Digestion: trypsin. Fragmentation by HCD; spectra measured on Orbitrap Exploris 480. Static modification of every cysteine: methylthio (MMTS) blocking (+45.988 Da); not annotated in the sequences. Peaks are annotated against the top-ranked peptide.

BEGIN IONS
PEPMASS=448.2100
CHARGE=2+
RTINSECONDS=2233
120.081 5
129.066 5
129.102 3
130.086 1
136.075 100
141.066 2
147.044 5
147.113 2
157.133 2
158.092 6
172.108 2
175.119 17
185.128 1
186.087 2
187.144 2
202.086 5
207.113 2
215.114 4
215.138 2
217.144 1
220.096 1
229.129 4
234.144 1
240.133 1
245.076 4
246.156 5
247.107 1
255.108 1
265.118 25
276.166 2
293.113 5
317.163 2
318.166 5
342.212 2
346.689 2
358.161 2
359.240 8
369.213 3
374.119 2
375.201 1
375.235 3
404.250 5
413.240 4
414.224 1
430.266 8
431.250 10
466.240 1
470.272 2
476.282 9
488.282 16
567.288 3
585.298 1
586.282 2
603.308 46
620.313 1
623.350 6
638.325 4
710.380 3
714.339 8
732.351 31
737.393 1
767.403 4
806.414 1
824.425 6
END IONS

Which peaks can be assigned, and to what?
* 136.075 = immonium Y
* 157.133 = int LA-CO
* 158.092 = y1-NH3
* 175.119 = y1
* 185.128 = int LA
* 229.129 = y2-NH3
* 245.076 = int ED
* 246.156 = y2
* 265.118 = a2
* 293.113 = b2
* 342.212 = y3-NH3
* 358.161 = int DEL
* 359.240 = y3
* 374.119 = int EDE
* 470.272 = y4-H2O
* 488.282 = y4
* 585.298 = y5-H2O
* 586.282 = y5-NH3
* 603.308 = y5
* 714.339 = y6-H2O
* 732.351 = y6

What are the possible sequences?
YEDELAR
Estimated probability: 0.99

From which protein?
AAA+ ATPase domain-containing protein (AXG93_1154s1590, A0A176WS87), residues 155 to 161; it is shared, with other genes numbering 1.

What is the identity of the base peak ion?
At m/z 136.075: immonium Y, corresponding to the immonium ion of tyrosine.

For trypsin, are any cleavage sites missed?
Missed sites: 0.

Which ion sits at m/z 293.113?
The annotation at m/z 293.113 is b2, which stands for the first 2 residues (YE), charge 1+.